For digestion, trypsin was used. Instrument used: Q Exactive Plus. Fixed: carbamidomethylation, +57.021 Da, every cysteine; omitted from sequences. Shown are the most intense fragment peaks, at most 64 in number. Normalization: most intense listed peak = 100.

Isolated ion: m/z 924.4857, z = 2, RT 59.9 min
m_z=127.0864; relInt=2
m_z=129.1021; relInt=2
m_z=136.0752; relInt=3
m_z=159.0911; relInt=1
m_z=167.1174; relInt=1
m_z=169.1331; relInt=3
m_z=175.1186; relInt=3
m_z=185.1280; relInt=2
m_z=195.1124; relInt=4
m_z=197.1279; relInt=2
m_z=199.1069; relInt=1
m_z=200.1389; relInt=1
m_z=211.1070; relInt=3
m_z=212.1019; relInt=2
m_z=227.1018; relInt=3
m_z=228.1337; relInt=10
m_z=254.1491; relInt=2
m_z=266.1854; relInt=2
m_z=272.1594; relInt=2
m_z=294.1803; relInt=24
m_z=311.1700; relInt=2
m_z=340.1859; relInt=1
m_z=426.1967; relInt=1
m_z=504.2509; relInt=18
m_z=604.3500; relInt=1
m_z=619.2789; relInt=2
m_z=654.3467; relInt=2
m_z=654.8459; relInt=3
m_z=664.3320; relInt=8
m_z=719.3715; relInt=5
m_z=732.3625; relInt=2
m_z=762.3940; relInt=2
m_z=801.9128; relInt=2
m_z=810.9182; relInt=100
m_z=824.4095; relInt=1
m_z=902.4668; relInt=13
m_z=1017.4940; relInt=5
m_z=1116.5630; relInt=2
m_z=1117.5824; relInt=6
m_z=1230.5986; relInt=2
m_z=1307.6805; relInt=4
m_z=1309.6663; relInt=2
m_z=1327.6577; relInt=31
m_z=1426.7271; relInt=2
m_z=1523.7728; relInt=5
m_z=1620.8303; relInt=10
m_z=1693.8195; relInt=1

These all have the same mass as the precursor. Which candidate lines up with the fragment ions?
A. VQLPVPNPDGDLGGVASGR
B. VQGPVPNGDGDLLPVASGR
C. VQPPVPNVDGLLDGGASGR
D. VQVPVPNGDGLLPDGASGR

Answer: C
Count the b and y ions that match: 4 for A, 4 for B, 16 for C and 4 for D.

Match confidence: 99%
Peak identities: 167.1174 = int PP-CO | 169.1331 = int PV-CO | 175.1186 = y1 | 195.1124 = int PP | 197.1279 = int PV | 200.1389 = a2 | 211.1070 = b2-NH3 | 212.1019 = int PN | 228.1337 = b2 | 294.1803 = int PPV | 311.1700 = int VPN | 426.1967 = int PNVD | 504.2509 = y6 | 619.2789 = y7 | 664.3320 = y14 2+ | 732.3625 = y8 | 762.3940 = y16 2+ | 801.9128 = y17-H2O 2+ | 810.9182 = y17 2+ | 902.4668 = y10 | 1017.4940 = y11 | 1116.5630 = y12 | 1230.5986 = y13 | 1327.6577 = y14 | 1426.7271 = y15 | 1523.7728 = y16 | 1620.8303 = y17